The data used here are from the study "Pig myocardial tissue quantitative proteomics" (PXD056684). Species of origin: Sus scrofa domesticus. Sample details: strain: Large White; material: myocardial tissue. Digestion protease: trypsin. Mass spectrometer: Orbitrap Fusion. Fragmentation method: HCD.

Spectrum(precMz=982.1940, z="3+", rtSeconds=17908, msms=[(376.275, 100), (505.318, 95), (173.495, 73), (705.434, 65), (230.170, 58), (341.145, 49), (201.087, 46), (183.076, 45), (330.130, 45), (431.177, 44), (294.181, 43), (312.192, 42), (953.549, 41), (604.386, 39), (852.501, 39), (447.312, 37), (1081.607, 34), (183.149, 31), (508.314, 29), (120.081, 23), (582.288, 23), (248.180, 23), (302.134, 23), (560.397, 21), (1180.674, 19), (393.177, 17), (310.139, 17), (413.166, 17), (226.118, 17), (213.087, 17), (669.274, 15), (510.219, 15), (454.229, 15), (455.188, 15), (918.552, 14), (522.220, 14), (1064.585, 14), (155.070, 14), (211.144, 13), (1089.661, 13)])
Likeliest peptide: (+42.01)-SAETPITLTINPQDLQVQTFTVEK(+229.16), probable, 90%
Molecular formula: C128[13C]4H215N30[15N]O44
Calculated mass: 2943.5644 Da
Intensity explained: 77%
Measured neutral mass: 2943.560 Da
Residues the ladder does not order: S1-A2, P5-Q16
Peak annotations: y1 +K(+229.16) at 376.275, y2 +E at 505.318, y3 +V at 604.386, y4 +T at 705.434, y5 +F at 852.501, y6 +T at 953.549, y7 +Q at 1081.607, y8 +V at 1180.674, b2 +(+42.01)-SA at 201.087, b3 +E at 330.130, b4 +T at 431.177, y3-NH3++ at 294.181, y7-NH3 at 1064.585, b2-H2O at 183.076, b4-H2O at 413.166, b5-H2O at 510.219, a3 at 302.134, internal PI-CO at 183.149, internal PI at 211.144, internal PQ at 226.118, internal TPI at 312.192, internal PQD at 341.145, internal PQDL at 454.229, internal NPQD at 455.188, internal PQDLQ at 582.288, imm. F at 120.081, intact tag at 230.170